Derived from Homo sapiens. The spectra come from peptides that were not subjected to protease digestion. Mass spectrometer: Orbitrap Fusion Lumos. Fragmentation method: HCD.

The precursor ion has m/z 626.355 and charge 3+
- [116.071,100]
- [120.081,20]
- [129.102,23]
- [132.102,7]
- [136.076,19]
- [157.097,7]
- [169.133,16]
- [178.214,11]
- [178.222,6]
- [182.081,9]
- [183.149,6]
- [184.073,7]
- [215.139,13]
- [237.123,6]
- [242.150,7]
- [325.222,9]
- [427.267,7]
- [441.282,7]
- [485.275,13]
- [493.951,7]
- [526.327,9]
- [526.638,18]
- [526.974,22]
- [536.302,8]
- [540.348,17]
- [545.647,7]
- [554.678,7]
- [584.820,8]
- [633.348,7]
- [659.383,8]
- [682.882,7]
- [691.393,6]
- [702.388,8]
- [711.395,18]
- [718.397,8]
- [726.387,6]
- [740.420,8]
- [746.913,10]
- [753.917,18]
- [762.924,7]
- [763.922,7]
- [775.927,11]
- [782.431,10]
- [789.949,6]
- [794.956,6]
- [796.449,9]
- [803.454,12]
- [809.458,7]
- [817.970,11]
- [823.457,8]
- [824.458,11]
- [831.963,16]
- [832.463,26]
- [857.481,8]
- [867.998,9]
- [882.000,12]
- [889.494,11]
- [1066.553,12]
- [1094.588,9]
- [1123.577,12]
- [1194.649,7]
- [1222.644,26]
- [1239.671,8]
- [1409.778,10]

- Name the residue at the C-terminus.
  Proline, P.

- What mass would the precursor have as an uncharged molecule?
  1876.043 Da = 3 × (m/z − 1.00728).

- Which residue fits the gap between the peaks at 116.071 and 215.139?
  Between the peaks lies a gap of 99.068, matching valine (V), for which the residue mass is 99.068.

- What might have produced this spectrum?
  VGPVDEVRELQKAIGAVP
Estimated probability: 99%

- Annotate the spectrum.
  116.071	y_1
129.102	a_2
157.097	b_2
215.139	y_2
242.150	AIG internal
441.282	LQKA internal
702.388	b_13-H2O²⁺
711.395	b_13²⁺
753.917	y_14-H2O²⁺
762.924	y_14²⁺
796.449	b_15²⁺
803.454	y_15-H2O²⁺
823.457	b_16-NH3²⁺
831.963	b_16²⁺
832.463	b_16²⁺ isotope
889.494	y_17²⁺
1094.588	b_10
1194.649	a_11
1222.644	b_11

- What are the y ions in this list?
  y1, y2, y14 and y17.

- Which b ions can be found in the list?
  b2, b10, b11, b13, b15 and b16.

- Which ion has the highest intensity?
  Ion y_1 is the peak at m/z 116.071: the last residue (P), charge 1+.

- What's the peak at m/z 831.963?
  The signal at m/z 831.963 corresponds to b_16²⁺, namely the first 16 residues (VGPVDEVRELQKAIGA), charge 2+.